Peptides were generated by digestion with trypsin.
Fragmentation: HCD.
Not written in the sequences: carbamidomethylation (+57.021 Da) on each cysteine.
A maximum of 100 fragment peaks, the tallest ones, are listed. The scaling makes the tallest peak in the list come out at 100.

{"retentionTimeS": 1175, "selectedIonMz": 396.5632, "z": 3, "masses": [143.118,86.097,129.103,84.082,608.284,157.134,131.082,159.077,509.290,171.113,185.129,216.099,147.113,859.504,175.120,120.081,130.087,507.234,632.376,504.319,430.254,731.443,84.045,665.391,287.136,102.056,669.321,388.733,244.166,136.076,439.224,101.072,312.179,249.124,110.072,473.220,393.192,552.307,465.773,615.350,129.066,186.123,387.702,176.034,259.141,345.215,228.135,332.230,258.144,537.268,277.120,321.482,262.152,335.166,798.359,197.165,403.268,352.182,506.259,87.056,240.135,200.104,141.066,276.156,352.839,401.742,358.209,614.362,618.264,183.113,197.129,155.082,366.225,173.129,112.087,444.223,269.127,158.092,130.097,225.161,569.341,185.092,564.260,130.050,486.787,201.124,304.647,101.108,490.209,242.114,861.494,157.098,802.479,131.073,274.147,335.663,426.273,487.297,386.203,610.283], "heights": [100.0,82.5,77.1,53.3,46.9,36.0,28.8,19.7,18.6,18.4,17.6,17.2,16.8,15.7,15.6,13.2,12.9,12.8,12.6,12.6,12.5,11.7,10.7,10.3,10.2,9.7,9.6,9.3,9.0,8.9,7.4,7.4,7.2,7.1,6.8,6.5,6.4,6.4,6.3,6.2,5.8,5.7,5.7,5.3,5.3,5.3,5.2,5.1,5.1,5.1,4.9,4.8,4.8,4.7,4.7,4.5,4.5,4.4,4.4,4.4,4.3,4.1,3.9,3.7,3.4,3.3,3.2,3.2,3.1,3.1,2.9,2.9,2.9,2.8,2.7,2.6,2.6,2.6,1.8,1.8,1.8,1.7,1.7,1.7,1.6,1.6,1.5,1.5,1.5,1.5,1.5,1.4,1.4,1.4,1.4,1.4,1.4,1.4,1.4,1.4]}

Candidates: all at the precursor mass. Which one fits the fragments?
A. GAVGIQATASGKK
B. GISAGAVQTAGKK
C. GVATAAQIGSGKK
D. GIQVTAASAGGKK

Final answer: B, GISAGAVQTAGKK. b and y ions with a match: 4 for A, 16 for B, 6 for C and 4 for D.

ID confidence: 99%
Explained peaks: a2 (143.118), immonium L/I (86.097), y1-18 (129.103), immonium K-17 (84.082), y11(2+) (509.290), b2 (171.113), SAG internal (216.099), y1 (147.113), y9 (859.504), y1-17 (130.087), y6 (632.376), y5 (504.319), y9(2+) (430.254), y7 (731.443), immonium Q-17 (84.045), SAGA internal (287.136), immonium Q (101.072), y10(2+) (465.773), y6-17 (615.350), GAV internal (228.135), y3 (332.230), b3 (258.144), y4 (403.268), b3-18 (240.135), AGA internal (200.104), y8(2+) (401.742), a5 (358.209), y6-18 (614.362), y7(2+) (366.225), immonium K (101.108), y8 (802.479), b5 (386.203)